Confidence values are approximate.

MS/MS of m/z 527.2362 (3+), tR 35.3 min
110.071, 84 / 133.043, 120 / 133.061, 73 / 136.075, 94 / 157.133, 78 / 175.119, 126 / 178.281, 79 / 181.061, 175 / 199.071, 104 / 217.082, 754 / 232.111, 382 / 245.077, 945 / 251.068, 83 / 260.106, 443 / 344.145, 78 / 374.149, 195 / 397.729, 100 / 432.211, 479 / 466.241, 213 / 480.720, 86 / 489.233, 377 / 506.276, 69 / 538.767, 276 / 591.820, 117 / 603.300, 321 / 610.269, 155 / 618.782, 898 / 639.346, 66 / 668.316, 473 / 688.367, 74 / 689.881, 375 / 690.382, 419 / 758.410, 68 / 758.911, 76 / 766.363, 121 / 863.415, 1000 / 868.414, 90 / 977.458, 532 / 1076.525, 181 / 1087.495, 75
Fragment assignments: 110.071 immonium H, 133.043 immonium C(cam), 136.075 immonium Y, 175.119 y1, 217.082 a2, 232.111 internal-VC(cam)-28, 245.077 b2, 260.106 internal-VC(cam), 344.145 b3, 374.149 internal-C(cam)VN, 432.211 y6(2+), 466.241 y3, 480.720 y7-17(2+), 489.233 y7(2+), 538.767 y8(2+), 603.300 y4, 610.269 y9-17(2+), 618.782 y9(2+), 668.316 y10(2+), 766.363 y5, 863.415 y6, 977.458 y7, 1076.525 y8
Leading candidate: DEVC(cam)VNPYHYQR, probability 99%
Calculated mass: 1578.6885 Da
Mass error: -1.1 ppm
Share of listed intensity explained: 80%
Cleavages seen: 9 of 11
Order not fixed by the main ion series: D1-E2, Y10-Q11

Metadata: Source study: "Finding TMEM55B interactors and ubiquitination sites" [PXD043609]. Sample source (organism): Homo sapiens. Enzyme: trypsin. Which instrument and fragmentation? Orbitrap Fusion Lumos and HCD.